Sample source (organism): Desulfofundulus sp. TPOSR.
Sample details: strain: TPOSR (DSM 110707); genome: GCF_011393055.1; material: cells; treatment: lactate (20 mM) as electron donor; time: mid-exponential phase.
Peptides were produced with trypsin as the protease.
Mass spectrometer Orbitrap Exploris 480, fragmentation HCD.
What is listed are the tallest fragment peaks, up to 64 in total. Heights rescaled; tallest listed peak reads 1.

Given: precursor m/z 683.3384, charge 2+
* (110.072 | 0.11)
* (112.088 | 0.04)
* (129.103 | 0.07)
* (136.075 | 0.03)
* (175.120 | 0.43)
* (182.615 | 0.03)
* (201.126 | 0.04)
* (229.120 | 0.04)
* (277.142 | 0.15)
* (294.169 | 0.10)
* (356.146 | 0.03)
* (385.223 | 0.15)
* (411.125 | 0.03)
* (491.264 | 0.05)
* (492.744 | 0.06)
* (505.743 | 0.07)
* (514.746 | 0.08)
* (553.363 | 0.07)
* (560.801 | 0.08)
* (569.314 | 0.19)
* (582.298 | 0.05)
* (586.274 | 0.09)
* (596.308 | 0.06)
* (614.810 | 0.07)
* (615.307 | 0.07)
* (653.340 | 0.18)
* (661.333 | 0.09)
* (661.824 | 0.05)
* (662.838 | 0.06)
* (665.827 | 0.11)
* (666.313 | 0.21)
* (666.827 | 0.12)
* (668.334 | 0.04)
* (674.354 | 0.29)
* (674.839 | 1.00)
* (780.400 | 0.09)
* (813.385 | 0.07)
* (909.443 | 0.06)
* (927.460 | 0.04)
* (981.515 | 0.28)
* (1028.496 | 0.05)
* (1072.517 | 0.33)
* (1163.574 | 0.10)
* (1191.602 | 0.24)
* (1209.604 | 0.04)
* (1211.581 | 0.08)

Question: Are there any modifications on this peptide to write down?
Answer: No, nothing to report.

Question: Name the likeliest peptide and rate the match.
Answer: HRYELNNTYR
P(correct): 0.99

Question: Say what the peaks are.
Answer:
y1	175.120
y8	1072.517
b2-NH3	277.142
H immonium	110.072
b2	294.169
b4	586.274
y6	780.400
y9-NH3	1211.581
b8++	514.746
y9++ M+1	615.307
y9++	614.810
b6	813.385
b8-H2O++	505.743
y7	909.443
b8	1028.496
R-NH3 immonium	112.088
b7	927.460
Y immonium	136.075

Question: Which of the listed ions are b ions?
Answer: b2, b4, b6, b7 and b8.

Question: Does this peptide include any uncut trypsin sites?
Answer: Missed cleavages: 1; C-terminal to R2.